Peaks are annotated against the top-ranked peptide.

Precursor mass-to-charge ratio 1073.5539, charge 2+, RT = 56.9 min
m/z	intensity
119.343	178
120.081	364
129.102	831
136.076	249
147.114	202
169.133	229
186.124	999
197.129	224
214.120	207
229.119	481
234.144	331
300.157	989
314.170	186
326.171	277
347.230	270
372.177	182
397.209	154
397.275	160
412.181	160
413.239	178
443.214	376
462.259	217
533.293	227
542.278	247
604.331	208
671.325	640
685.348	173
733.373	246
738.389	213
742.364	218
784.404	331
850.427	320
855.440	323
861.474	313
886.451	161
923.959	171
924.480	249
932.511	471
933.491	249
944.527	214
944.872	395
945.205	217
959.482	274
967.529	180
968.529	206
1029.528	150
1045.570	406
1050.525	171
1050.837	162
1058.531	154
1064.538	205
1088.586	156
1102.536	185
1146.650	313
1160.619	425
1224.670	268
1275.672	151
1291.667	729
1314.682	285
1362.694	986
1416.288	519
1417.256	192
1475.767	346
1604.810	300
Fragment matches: 300.157 = b3; 1362.694 = y13; 129.102 = y1-H2O; 1291.667 = y12; 671.325 = b6; 229.119 = b2; 932.511 = y9; 1160.619 = y11; 1045.570 = y10; 443.214 = internal EALE; 1475.767 = y14; 784.404 = b7; 234.144 = y2; 855.440 = b8; 861.474 = y8; 1604.810 = y15; 959.482 = y18++; 347.230 = y3; 542.278 = b5; 733.373 = y7; 533.293 = y5; 462.259 = y4; 738.389 = y14++; 604.331 = y6; 1064.538 = precursor-H2O++; 147.114 = y1; 314.170 = internal EAL; 372.177 = internal LEE; 413.239 = b4; 923.959 = y17++
Peptide: VEALEEIAMDIAKEAADLSK - 99%
Calculated monoisotopic mass: 2145.0875 Da; Precursor mass error: +2.7 ppm; Share of listed intensity explained: 57%; Protein's organism: Methanococcus maripaludis; Order not fixed by the main ion series: V1-E2

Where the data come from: The study's record names Nitratidesulfovibrio vulgaris str. Hildenborough and Methanococcus maripaludis S2. Conditions of this sample: treatment: monoculture; material: whole cells; medium: CCMA medium, anaerobic, 37 °C; time: stationary phase. Digested with trypsin. Peptides were fragmented with HCD and the spectra were recorded on Orbitrap Exploris 480.